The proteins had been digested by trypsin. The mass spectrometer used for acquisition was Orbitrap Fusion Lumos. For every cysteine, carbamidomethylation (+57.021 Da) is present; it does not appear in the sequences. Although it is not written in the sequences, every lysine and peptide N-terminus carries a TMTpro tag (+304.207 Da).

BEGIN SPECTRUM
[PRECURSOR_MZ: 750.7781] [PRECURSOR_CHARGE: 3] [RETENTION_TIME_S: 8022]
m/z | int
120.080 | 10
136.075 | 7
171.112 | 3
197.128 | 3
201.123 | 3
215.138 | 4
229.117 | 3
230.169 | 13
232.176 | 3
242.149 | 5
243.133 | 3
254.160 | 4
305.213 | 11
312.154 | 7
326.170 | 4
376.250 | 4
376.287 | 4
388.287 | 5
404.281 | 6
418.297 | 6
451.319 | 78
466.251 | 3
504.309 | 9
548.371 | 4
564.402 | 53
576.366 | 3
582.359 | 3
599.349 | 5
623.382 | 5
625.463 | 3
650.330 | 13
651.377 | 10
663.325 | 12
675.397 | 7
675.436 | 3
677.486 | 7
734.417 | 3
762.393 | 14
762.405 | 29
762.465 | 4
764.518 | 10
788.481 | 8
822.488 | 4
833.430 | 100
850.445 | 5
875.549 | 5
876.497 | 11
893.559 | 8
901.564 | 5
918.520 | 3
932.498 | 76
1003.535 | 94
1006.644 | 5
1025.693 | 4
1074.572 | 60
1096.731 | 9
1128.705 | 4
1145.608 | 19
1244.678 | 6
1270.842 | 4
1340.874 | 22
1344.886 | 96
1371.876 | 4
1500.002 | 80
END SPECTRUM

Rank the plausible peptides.
QDDVAVAAAVLESLLK (prob. 99%)

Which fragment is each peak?
ion	m/z
VA internal	171.112
SL internal	201.123
LE-CO internal	215.138
AVA internal	242.149
LE internal	243.133
whole tag	305.213
y1	451.319
y2	564.402
b3	663.325
y3	677.486
b4	762.393
y4	764.518
b5	833.430
y5-H2O	875.549
y5	893.559
b6	932.498
b7	1003.535
y6	1006.644
b8	1074.572
b9	1145.608
b10	1244.678